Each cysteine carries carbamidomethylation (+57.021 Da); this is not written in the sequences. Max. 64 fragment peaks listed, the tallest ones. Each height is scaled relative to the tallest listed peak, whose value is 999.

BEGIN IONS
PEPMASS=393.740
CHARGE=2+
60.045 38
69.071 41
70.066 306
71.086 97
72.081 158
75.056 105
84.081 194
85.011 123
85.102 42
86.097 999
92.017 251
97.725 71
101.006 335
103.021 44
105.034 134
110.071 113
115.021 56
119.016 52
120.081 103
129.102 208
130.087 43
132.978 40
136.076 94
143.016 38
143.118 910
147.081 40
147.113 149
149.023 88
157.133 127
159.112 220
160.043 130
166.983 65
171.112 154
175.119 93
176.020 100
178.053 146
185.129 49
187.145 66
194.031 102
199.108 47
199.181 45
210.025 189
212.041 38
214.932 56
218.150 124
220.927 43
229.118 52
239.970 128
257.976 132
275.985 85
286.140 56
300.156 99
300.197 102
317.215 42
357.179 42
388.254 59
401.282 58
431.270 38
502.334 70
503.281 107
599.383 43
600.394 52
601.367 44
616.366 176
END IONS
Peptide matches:
  GIIDAVAK, very strong, 99%
Modified residues: none
Chemical formula: C35H63N9O11
Explained intensity: 44%
Backbone bonds with an ion: 6 of 7
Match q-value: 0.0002
Fragment annotation:
86.097 imm L/I
143.118 a2
129.102 y1-H2O
84.081 imm K-NH3
616.366 y6
72.081 imm V
171.112 b2
147.113 y1
218.150 y2
503.281 y5
300.156 int IDA
388.254 y4
286.140 int DAV
130.087 y1-NH3
317.215 y3
357.179 int DAVA

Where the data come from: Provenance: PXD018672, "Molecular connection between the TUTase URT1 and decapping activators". Organism(s): Arabidopsis thaliana. Anti-myc or anti-GFP magnetic bead IP from flower extracts, formaldehyde crosslinking in some; trypsin digestion; nanoLC-MS/MS on Q Exactive+ or TripleTOF 5600; spectral count quantification. Digestion enzyme: trypsin.